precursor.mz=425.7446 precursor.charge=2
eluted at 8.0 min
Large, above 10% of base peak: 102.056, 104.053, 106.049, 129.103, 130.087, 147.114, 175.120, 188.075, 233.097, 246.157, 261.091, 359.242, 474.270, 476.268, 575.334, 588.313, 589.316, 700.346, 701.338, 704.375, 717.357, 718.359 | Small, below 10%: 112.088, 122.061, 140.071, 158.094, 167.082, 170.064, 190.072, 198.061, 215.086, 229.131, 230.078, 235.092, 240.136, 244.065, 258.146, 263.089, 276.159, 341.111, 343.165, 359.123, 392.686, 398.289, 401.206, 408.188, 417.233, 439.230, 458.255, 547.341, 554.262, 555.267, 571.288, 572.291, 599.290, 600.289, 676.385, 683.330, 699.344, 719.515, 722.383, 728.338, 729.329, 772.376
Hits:
1. RAFTVEK (prob. 90%)
Formula: C38H63N11O11 | Calculated monoisotopic mass: 849.4709 Da | Mass error: +4.5 ppm | Share of listed intensity explained: 16% | Bond coverage: 3 of 6 | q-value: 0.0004 | Protein match: Glycosyl transferases group 1 protein (DEACI_0342, A0A8S0Y1N4) | Protein positions: 348-354 | Observed mass: 849.475 Da | Stretches of unproven order: R1-T4
Ions assigned:
575.33 b5
704.38 b6
129.10 y1-H2O
147.11 y1
476.27 b4
130.09 y1-NH3
102.06 Imm-E
547.34 a5
676.39 a6
258.15 y2-H2O
276.16 y2
458.26 b4-H2O
417.23 precursor-NH3²⁺
112.09 Imm-R-NH3
Probably mixed in: MENDIAR, charge 2, m/z 424.70; its peaks: y1 175.12, y2 246.16, b2 261.09, y3 359.24, y4 474.27, y5 588.31, y6 717.36

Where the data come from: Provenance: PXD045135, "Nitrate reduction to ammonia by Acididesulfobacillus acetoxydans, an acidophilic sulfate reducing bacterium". The sample comes from Acididesulfobacillus acetoxydans. Cells sonicated, proteins reduced, alkylated, captured by protein aggregation capture, trypsin digested, C8 cleanup; nanoLC EASY-nLC1000 C18 50 min gradient, Orbitrap Exploris 480 DDA, MaxQuant LFQ. Sample details: strain: DSM 29876; material: cells; medium: anoxic basal medium with glycerol and yeast extract; time: mid-exponential phase; treatment: sulfate as electron acceptor (20 mM sulfate). Cleavage enzyme: trypsin. MS instrument: Orbitrap Exploris 480 | fragmentation: HCD.